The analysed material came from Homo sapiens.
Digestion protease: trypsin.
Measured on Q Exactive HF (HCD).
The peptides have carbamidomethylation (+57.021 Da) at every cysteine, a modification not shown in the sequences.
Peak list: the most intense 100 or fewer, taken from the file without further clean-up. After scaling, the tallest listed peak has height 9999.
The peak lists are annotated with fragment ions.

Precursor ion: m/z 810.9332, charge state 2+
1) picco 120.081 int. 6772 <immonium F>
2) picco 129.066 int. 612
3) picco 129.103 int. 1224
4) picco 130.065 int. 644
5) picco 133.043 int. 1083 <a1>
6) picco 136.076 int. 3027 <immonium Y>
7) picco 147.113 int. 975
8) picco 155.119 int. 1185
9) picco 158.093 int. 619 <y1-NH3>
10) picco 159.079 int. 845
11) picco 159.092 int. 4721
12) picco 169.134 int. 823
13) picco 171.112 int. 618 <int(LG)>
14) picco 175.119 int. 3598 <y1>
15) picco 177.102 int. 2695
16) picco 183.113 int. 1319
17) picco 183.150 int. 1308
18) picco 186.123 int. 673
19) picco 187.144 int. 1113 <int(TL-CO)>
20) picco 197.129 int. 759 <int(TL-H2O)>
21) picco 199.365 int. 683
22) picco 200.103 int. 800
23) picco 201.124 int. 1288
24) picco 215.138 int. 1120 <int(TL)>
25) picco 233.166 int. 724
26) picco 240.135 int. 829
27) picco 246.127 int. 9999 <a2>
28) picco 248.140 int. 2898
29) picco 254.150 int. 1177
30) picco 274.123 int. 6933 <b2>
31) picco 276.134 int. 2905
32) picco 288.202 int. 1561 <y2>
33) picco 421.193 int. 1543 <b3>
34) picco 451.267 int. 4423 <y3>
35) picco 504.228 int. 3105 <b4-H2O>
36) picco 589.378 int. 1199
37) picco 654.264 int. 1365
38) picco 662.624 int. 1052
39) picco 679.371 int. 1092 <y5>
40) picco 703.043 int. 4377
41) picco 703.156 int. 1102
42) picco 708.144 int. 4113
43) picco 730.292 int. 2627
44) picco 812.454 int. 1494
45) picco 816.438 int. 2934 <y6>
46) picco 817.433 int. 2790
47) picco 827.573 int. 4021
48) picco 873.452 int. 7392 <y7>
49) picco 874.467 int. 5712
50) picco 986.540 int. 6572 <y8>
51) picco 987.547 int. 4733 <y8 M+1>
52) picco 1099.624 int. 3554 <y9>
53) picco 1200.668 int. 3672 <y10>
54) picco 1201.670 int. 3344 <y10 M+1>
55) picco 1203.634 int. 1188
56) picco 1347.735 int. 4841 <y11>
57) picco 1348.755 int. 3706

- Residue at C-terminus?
  R (arginine).

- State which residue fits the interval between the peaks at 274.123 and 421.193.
  Peak-to-peak difference 147.070; matches phenylalanine (F), residue mass 147.068.

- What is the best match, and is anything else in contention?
    CLFTLLGHLDYIR: 0.99

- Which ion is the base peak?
  Peak m/z 246.127 -> a2: the first 2 residues (CL), charge 1+, minus CO.

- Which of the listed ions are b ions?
  b2 and b3.

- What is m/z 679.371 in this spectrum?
  The peak at m/z 679.371 is the ion y5, which here means the last 5 residues (LDYIR), charge 1+.

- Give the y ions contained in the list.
  y1, y2, y3, y5, y6, y7, y8, y9, y10 and y11.